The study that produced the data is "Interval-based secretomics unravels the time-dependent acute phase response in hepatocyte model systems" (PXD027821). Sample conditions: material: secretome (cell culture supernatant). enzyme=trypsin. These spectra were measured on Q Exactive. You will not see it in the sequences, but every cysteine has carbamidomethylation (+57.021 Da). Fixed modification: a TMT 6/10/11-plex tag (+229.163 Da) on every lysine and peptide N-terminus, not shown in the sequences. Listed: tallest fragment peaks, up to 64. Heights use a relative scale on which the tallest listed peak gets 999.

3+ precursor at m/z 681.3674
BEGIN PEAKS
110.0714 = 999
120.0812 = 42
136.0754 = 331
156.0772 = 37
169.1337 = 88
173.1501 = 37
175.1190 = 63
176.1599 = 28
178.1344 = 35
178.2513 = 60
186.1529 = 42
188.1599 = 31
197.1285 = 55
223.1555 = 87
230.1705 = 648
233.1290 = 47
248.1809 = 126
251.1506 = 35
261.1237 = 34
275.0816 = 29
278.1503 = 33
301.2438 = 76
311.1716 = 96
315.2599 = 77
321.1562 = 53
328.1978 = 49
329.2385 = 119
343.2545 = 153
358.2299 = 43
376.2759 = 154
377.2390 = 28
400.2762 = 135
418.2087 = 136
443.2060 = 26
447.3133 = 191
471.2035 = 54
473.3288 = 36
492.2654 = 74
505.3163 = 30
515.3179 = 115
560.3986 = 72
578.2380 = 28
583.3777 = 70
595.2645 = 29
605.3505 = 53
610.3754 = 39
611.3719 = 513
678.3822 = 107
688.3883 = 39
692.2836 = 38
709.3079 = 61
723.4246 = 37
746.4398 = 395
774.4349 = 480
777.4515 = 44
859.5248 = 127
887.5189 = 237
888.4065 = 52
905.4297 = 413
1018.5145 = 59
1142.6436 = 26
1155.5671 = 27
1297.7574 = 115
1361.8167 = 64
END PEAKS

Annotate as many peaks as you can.
110.0714 -> immonium H, 136.0754 -> immonium Y, 169.1337 -> int(PV-CO), 175.1190 -> y1, 197.1285 -> int(PV), 223.1555 -> int(LH-CO), 230.1705 -> tag ion, 233.1290 -> int(PY-CO), 251.1506 -> int(LH), 261.1237 -> int(PY), 275.0816 -> int(NC), 311.1716 -> int(PVN), 315.2599 -> a1, 321.1562 -> y2-NH3, 343.2545 -> b1, 400.2762 -> b2, 418.2087 -> y3-NH3, 471.2035 -> int(PVNC), 578.2380 -> y4-NH3, 583.3777 -> a4, 595.2645 -> y4, 611.3719 -> b4, 692.2836 -> y5-NH3, 709.3079 -> y5, 746.4398 -> a5, 774.4349 -> b5, 859.5248 -> a6, 887.5189 -> b6, 888.4065 -> y7-NH3, 905.4297 -> y7, 1018.5145 -> y8, 1155.5671 -> y9

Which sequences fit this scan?
  LGPNYLHIPVNCPYR | confident, 99%